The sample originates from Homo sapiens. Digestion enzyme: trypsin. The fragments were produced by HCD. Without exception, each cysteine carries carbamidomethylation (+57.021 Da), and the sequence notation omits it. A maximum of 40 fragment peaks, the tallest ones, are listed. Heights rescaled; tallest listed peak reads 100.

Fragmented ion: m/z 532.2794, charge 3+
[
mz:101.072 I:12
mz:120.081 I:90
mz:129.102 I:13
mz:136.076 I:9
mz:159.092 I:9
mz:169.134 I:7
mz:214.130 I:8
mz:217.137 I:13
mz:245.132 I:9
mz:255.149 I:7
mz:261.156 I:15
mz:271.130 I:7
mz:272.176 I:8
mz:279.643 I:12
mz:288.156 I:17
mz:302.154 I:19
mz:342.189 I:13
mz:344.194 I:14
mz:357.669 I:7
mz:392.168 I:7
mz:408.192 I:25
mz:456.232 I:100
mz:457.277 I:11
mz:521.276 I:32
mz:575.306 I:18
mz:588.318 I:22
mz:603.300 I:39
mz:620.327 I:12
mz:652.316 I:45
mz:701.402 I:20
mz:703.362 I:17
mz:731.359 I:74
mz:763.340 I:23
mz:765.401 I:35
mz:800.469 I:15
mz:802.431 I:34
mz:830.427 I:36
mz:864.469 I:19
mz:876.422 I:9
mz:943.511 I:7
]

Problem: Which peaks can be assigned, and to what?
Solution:
m/z 101.072: Q immonium
m/z 120.081: F immonium
m/z 129.102: y1-18
m/z 214.130: b2
m/z 217.137: internal-LM-28
m/z 245.132: internal-LM
m/z 261.156: y2
m/z 302.154: b5(2+)
m/z 342.189: b3
m/z 344.194: y3-64
m/z 357.669: b6-17(2+)
m/z 392.168: internal-MIM[+15.9949]
m/z 408.192: y3
m/z 456.232: b4
m/z 457.277: y4-64
m/z 521.276: y4
m/z 575.306: a5
m/z 588.318: y5-64
m/z 603.300: b5
m/z 652.316: y5
m/z 701.402: y6-64
m/z 703.362: a6
m/z 731.359: b6
m/z 765.401: y6
m/z 800.469: y7-64
m/z 802.431: a7
m/z 830.427: b7
m/z 864.469: y7
m/z 943.511: b8

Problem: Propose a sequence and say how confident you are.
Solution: RGQNFQVLMIM[+15.9949]NK
How sure: 99%

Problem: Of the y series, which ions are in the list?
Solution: y2, y3, y4, y5, y6 and y7.

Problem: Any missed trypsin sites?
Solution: Uncut after R1; total 1.

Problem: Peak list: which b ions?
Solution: b2, b3, b4, b5, b6, b7 and b8.

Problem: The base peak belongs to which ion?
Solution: The ion b4 accounts for m/z 456.232: the first 4 residues (RGQN), charge 1+.